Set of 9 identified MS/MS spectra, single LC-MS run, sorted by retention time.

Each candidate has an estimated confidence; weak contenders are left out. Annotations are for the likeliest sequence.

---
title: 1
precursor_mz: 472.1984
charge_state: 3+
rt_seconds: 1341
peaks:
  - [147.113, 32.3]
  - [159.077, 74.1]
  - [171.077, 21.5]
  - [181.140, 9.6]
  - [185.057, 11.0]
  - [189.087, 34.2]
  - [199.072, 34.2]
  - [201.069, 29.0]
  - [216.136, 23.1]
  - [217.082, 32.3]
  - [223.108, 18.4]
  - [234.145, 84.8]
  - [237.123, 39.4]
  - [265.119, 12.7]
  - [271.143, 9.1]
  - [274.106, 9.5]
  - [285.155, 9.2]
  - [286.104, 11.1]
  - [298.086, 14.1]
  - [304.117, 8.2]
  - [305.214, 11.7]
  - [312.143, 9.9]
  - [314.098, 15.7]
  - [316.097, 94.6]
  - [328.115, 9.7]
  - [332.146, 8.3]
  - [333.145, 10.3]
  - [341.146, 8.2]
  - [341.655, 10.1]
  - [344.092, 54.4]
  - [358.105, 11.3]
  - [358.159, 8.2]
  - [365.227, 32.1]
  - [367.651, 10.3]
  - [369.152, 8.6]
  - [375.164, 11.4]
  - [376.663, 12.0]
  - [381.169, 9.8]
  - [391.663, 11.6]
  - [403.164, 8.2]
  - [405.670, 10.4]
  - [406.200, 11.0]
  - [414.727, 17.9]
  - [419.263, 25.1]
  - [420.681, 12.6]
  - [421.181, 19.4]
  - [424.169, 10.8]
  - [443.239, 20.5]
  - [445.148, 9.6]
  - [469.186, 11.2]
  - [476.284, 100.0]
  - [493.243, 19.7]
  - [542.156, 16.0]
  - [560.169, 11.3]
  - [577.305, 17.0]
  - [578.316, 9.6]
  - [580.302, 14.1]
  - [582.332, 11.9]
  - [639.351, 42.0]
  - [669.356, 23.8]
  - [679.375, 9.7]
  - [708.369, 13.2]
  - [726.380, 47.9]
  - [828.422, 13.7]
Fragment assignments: {"y1": 147.11, "y2": 234.15, "y3": 476.28, "y4": 639.35, "y5": 726.38, "b2": 344.09, "b4": 560.17, "y2-H2O": 216.14, "y5-H2O": 708.37, "b4-H2O": 542.16, "a2": 316.10, "SES-H2O internal": 286.10, "SES internal": 304.12, "SYK[+114.0429] internal": 493.24}
Likeliest peptide: DC[+125.0477]ESESYK[+114.0429]SK [high, 90%]

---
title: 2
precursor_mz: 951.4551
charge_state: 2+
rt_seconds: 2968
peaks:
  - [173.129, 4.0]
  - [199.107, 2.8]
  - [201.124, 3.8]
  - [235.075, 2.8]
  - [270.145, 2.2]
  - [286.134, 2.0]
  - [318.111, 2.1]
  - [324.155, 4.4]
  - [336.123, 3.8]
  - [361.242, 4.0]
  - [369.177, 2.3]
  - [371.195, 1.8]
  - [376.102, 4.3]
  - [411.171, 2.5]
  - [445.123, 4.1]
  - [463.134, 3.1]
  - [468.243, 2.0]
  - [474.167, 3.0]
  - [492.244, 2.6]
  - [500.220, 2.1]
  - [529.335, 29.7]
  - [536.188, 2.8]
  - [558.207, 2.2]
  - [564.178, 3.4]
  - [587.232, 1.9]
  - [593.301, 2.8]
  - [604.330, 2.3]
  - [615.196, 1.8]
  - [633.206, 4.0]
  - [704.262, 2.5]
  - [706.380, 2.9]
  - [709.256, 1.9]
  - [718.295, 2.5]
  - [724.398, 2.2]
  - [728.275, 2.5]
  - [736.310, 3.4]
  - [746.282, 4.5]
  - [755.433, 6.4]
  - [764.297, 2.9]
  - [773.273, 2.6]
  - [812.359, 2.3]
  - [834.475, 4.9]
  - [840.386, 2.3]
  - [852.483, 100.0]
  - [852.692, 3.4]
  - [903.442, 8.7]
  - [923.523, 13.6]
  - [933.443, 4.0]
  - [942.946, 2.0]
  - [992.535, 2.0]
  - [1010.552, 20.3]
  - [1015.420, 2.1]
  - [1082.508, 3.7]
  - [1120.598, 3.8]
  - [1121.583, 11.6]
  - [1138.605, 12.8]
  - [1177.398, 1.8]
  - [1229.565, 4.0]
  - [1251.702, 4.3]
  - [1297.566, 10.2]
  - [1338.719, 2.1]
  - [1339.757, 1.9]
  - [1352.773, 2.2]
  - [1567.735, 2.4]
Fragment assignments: {"y3": 361.24, "y5": 529.34, "y7": 755.43, "y8": 852.48, "y9": 923.52, "y10": 1010.55, "y11": 1138.61, "y12": 1251.70, "y13": 1338.72, "b3": 336.12, "b4": 564.18, "b6": 764.30, "y8-H2O": 834.48, "y10-H2O": 992.54, "y11-H2O": 1120.60, "y11-NH3": 1121.58, "b3-H2O": 318.11, "b5-H2O": 633.21, "b6-H2O": 746.28, "a4": 536.19, "precursor-NH3 2+": 942.95, "SI-CO internal": 173.13, "SI internal": 201.12, "SM[+15.9949] internal": 235.08, "PAT internal": 270.15, "PPE internal": 324.16, "M[+15.9949]C[+125.0477] internal": 376.10, "SM[+15.9949]C[+125.0477]-H2O internal": 445.12, "SM[+15.9949]C[+125.0477] internal": 463.13, "PPEPA internal": 492.24}
Likeliest peptide: TSM[+15.9949]C[+125.0477]SIQSAPPEPATLK [high, 90%]

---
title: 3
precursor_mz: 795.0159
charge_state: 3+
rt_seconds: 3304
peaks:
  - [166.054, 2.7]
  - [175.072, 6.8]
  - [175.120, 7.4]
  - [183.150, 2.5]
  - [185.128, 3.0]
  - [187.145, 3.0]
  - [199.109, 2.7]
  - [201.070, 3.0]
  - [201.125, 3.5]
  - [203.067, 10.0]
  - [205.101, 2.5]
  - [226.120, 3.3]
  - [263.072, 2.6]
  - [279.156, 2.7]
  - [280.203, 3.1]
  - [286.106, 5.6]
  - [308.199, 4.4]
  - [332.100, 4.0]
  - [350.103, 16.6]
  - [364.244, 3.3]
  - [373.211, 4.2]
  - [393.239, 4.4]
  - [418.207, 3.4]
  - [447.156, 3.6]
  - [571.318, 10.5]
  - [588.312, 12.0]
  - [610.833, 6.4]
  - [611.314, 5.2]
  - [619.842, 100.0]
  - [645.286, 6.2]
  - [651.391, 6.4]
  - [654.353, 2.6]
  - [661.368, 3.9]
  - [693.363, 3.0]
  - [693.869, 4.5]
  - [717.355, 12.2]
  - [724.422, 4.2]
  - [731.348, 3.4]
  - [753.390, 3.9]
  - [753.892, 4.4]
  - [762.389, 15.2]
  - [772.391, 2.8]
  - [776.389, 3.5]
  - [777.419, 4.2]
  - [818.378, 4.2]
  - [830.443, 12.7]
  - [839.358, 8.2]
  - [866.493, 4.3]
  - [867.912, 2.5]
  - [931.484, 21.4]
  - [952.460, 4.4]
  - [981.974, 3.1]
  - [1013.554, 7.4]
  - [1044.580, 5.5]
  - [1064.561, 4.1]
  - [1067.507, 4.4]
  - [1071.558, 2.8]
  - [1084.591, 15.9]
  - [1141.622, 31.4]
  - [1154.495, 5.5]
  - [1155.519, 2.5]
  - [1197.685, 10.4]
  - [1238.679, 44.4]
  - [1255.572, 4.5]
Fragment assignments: {"y5": 611.31, "y6": 839.36, "y7": 952.46, "y9": 1154.50, "y10": 1255.57, "b2": 199.11, "b7-H2O": 731.35, "b8-H2O": 818.38}
Likeliest peptide: TPQASTYSYETSDLC[+125.0477]YTAEK [high, 90%]

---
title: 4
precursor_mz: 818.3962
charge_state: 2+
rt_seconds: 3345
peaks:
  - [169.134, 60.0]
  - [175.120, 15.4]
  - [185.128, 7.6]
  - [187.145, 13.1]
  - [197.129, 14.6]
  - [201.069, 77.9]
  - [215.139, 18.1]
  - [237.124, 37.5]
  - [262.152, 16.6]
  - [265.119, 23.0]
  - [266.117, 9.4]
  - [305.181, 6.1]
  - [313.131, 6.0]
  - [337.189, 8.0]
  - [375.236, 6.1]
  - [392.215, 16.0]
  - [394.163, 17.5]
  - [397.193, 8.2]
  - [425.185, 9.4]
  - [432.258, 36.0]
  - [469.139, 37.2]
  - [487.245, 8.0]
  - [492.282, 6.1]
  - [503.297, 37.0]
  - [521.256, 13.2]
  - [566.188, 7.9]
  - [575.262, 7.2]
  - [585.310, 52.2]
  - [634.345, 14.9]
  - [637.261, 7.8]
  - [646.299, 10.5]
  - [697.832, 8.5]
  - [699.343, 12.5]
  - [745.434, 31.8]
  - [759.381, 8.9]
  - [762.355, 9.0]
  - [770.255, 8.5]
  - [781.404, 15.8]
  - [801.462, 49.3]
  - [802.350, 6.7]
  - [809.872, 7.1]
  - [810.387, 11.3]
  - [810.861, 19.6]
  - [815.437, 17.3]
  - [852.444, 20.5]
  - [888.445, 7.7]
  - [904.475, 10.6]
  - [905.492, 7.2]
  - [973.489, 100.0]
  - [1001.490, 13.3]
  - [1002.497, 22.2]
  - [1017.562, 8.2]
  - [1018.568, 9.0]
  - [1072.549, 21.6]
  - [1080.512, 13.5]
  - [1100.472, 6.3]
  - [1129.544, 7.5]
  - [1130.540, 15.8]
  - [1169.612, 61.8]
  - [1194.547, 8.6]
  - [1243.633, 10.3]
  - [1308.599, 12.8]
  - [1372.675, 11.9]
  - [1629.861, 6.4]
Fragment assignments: {"y1": 175.12, "y4": 575.26, "y5": 646.30, "y6": 759.38, "y8": 1001.49, "y9": 1129.54, "b2": 265.12, "b3": 394.16, "a2": 237.12}
Likeliest peptide: TYELQNQLAAC[+125.0477]TR [high, 90%]

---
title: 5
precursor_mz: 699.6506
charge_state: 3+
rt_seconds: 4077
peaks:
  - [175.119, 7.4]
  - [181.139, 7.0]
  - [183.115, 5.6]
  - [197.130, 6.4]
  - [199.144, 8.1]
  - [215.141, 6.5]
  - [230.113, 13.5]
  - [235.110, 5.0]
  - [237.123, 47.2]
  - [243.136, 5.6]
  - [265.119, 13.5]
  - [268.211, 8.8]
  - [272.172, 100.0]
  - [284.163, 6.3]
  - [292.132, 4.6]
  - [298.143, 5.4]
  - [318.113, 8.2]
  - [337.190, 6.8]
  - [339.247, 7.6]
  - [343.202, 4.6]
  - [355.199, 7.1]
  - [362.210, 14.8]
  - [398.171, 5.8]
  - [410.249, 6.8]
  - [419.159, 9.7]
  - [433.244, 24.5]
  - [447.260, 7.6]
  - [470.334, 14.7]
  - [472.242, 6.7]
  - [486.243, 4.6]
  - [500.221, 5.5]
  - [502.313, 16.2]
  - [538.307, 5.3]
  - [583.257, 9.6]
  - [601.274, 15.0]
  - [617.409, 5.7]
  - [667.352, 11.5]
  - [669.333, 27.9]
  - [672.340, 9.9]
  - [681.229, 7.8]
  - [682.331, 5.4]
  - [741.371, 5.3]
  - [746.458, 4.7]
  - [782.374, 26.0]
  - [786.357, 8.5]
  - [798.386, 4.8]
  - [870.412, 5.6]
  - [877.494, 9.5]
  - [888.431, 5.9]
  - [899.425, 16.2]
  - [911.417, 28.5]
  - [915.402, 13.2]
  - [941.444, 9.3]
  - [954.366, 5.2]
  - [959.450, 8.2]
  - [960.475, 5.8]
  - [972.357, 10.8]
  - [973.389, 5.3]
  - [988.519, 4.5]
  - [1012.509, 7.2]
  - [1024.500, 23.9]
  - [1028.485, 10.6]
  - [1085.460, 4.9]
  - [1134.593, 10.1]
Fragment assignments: {"y1": 175.12, "y2": 272.17, "y6": 669.33, "y7": 798.39, "y8": 899.43, "y9": 1012.51, "b5": 681.23, "b7": 972.36, "b8": 1085.46, "PNAD internal": 398.17}
Likeliest peptide: TM[+15.9949]GFC[+125.0477]YQILTEPNADPR [high, 90%]

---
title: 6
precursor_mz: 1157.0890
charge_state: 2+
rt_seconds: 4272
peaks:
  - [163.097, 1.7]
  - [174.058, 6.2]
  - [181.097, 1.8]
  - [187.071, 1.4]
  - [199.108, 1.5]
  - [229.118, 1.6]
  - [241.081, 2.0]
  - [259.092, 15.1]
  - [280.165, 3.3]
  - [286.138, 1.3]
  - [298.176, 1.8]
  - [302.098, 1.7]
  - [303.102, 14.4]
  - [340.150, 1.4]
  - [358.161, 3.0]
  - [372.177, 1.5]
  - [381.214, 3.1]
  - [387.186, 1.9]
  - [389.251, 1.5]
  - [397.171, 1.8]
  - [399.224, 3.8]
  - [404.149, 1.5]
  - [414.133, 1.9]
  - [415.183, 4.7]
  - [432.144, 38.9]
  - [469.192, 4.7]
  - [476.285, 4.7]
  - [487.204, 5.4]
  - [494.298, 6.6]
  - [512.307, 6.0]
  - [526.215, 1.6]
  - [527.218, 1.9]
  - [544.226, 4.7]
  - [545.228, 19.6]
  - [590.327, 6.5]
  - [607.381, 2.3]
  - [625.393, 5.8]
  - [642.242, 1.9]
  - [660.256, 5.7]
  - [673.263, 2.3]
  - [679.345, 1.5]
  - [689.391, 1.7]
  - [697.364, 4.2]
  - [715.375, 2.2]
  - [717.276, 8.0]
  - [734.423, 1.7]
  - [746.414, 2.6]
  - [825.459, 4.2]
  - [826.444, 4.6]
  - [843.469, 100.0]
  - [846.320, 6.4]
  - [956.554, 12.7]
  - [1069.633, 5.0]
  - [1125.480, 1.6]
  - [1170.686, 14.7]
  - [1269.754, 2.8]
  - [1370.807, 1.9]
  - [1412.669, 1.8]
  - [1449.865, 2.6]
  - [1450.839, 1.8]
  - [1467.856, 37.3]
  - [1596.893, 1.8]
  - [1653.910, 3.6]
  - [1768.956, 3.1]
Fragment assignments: {"y2": 389.25, "y3": 476.29, "y4": 590.33, "y5": 689.39, "y6": 746.41, "y7": 843.47, "y8": 956.55, "y9": 1069.63, "y10": 1170.69, "y11": 1269.75, "y12": 1370.81, "y13": 1467.86, "y14": 1596.89, "y15": 1653.91, "y16": 1768.96, "b1": 174.06, "b2": 303.10, "b3": 432.14, "b4": 545.23, "b5": 660.26, "b6": 717.28, "b7": 846.32, "y7-H2O": 825.46, "y7-NH3": 826.44, "y13-NH3": 1450.84, "b3-H2O": 414.13, "b4-H2O": 527.22, "b5-H2O": 642.24, "b10-H2O": 1125.48, "a3": 404.15, "PT-H2O internal": 181.10, "GE internal": 187.07, "PT internal": 199.11, "LD internal": 229.12, "EE-H2O internal": 241.08, "EE internal": 259.09, "PTV-H2O internal": 280.17, "LDG internal": 286.14, "PTV internal": 298.18, "DGE internal": 302.10, "ELD-H2O internal": 340.15, "ELD internal": 358.16, "EEL internal": 372.18, "PTVT internal": 399.22, "ELDG internal": 415.18, "EELD internal": 487.20, "PTVTL internal": 512.31, "PTVTLI internal": 625.39, "PGVNSK[+114.0429] internal": 697.36}
Likeliest peptide: [+42.0106]-MEELDGEPTVTLIPGVNSK[+114.0429]K [very high, 99%]

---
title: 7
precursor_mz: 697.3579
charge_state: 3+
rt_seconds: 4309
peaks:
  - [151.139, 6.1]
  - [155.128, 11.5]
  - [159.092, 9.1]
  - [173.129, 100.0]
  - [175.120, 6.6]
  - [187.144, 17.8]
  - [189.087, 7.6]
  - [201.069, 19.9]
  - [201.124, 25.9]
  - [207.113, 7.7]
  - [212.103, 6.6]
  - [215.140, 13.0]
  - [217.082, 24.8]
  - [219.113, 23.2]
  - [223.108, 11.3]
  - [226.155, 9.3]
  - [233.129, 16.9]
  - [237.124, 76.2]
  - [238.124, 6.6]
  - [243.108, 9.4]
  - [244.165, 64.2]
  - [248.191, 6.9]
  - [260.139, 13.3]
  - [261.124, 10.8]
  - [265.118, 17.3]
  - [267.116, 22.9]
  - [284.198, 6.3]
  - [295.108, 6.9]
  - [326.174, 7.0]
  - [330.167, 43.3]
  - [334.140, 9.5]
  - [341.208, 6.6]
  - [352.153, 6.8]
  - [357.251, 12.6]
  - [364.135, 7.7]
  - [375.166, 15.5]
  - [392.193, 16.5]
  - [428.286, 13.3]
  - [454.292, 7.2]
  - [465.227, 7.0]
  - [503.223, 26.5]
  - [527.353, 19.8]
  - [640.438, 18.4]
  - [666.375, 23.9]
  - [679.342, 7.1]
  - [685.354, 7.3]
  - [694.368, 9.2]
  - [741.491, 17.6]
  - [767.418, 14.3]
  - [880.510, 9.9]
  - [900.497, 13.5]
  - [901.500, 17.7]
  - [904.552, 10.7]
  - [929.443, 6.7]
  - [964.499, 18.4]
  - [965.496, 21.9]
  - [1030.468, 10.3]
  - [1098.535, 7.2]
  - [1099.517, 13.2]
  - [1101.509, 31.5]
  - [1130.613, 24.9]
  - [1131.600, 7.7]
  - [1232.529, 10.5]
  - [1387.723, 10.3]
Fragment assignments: {"y2": 244.17, "y3": 357.25, "y4": 428.29, "y5": 527.35, "y6": 640.44, "y7": 741.49, "y8": 904.55, "y12": 1387.72, "y12 2+": 694.37, "b2": 201.12, "y2-H2O": 226.16, "y12-H2O 2+": 685.35, "a2": 173.13, "LVA internal": 284.20, "PYN internal": 375.17, "PYNQ internal": 503.22}
Likeliest peptide: SLPYNQPGTC[+125.0477]YTLVALPK [high, 90%]

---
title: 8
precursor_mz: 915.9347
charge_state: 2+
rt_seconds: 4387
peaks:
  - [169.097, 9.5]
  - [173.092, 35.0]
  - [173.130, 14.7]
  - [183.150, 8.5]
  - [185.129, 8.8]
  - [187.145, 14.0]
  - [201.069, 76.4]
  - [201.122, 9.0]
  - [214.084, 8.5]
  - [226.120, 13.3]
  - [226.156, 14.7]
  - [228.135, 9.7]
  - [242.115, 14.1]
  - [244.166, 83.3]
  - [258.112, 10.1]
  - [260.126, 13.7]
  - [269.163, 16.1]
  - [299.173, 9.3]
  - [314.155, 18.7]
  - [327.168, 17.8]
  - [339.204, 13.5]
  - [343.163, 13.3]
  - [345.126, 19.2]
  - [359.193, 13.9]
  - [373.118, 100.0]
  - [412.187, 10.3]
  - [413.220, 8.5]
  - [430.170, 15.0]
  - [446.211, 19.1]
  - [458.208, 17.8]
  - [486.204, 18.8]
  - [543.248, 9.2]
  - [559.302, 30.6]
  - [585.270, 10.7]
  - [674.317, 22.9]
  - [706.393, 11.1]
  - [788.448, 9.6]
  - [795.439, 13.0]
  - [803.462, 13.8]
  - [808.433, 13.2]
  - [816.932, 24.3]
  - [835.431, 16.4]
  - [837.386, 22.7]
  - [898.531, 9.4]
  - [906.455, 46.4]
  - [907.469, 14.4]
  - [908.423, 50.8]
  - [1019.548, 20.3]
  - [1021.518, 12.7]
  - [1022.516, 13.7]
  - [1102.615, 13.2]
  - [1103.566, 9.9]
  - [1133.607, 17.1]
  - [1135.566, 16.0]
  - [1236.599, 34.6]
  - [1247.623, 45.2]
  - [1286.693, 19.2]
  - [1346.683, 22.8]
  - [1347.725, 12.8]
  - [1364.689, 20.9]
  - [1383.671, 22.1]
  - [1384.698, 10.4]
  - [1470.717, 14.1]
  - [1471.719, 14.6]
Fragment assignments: {"y3": 446.21, "y4": 559.30, "y5": 674.32, "y6": 837.39, "y7": 908.42, "y8": 1021.52, "y9": 1135.57, "y10": 1236.60, "y11": 1383.67, "y12": 1470.72, "b2": 173.09, "b3": 260.13, "y2-NH3": 201.12, "b3-H2O": 242.12, "b4-H2O": 343.16, "NIA internal": 299.17, "y8 M+1": 1022.52, "y12 M+1": 1471.72}
Likeliest peptide: TASTSFTNIAYDLC[+125.0477]AK [high, 90%]

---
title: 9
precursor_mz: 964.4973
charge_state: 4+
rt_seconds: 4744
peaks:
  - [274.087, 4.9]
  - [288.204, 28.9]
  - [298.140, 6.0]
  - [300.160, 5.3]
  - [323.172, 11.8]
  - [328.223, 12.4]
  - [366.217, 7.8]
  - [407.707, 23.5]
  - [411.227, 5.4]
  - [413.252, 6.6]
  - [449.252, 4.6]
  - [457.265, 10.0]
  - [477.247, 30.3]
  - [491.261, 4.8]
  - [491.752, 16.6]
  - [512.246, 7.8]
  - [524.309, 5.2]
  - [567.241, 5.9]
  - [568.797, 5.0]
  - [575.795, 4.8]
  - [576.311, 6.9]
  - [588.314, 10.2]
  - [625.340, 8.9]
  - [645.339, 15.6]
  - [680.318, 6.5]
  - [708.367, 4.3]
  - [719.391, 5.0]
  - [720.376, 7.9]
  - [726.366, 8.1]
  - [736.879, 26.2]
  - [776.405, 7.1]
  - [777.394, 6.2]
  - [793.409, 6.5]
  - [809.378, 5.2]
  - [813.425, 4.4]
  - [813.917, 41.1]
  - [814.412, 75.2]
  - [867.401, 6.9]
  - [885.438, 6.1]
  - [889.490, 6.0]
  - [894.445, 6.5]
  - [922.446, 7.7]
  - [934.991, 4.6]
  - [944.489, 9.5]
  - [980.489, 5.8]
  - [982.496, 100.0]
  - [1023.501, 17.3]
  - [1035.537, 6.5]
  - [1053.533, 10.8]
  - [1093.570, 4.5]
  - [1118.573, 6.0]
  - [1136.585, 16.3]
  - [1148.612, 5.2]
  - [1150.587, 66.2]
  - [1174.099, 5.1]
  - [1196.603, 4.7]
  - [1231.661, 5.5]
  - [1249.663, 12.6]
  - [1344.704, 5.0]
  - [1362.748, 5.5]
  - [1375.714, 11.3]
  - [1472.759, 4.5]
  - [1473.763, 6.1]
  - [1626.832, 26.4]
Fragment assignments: {"y2": 288.20, "y5": 588.31, "y7": 814.41, "y7 2+": 407.71, "y8": 885.44, "y9": 982.50, "y9 2+": 491.75, "y10": 1053.53, "y11": 1150.59, "y11 2+": 575.80, "y13": 1375.71, "y14": 1472.76, "y14 2+": 736.88, "y16": 1626.83, "y16 2+": 813.92, "y17 2+": 934.99, "b3": 328.22, "b4": 457.27, "b7": 726.37, "b9": 894.45, "b10": 1023.50, "b11": 1136.59, "b12": 1249.66, "b13": 1362.75, "y10-H2O": 1035.54, "b7-H2O": 708.37, "b11-H2O": 1118.57, "b12-H2O": 1231.66, "b25-NH3 2+": 1344.70, "PAE internal": 298.14, "PPQ internal": 323.17, "PAEL internal": 411.23, "LGK[+114.0429] internal": 413.25, "PGPPQ internal": 477.25, "PPQPA internal": 491.26, "PAELL internal": 524.31, "YLGK[+114.0429] internal": 576.31, "y14 M+1": 1473.76}
Likeliest peptide: TLLEGPDPAELLLM[+15.9949]GSYLGK[+114.0429]PGPPQPAPAPEGQDLR [very high, 99%]

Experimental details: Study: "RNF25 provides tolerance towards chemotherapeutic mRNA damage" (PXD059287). The sample derives from Homo sapiens. Recorded for this sample: strain: HAP1; material: cells; dose: 5 µM; time: 4 hours; extract: diGly (ubiquitin remnant) peptide enrichment. Digestion: trypsin. Mass spectrometer Q Exactive Plus, fragmentation HCD.